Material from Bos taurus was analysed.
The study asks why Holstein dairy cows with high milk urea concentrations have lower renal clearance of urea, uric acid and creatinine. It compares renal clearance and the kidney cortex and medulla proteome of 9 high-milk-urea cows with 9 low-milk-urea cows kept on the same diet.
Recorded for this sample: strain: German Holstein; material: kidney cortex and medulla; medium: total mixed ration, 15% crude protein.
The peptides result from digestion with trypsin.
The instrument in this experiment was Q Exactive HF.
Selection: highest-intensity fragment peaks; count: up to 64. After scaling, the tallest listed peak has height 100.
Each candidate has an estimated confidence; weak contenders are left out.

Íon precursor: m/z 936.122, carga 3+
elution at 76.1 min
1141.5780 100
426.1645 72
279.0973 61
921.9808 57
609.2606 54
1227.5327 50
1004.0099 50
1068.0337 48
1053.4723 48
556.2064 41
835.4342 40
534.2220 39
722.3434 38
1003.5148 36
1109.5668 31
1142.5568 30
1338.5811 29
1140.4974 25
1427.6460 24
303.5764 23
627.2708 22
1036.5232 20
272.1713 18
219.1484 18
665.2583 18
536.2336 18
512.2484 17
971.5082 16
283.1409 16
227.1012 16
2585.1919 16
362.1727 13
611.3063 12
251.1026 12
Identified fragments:
1141.58	y20(2+)
426.16	b3
279.10	b2
921.98	y17(2+)
609.26	y6
1004.01	y18(2+) M+1
1068.03	y19(2+)
835.43	y8
722.34	y7
1003.51	y18(2+)
1109.57	y20-CH4SO(2+)
971.51	y18-CH4SO(2+)
362.17	internal-DFV
251.10	a2
Candidate: YDFVFEYPRPVM(ox)PNTVLIGGSSC(pam)K
ID confidence: highly likely
Other possibilities: none in contention
Modified residues: oxidation on M12 and propionamide on C23
Calculated monoisotopic mass: 2805.3506 Da
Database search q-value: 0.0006
Observed mass: 2805.344 Da
Residues the ladder does not order: Y1-D2, P8-V16, G19-K24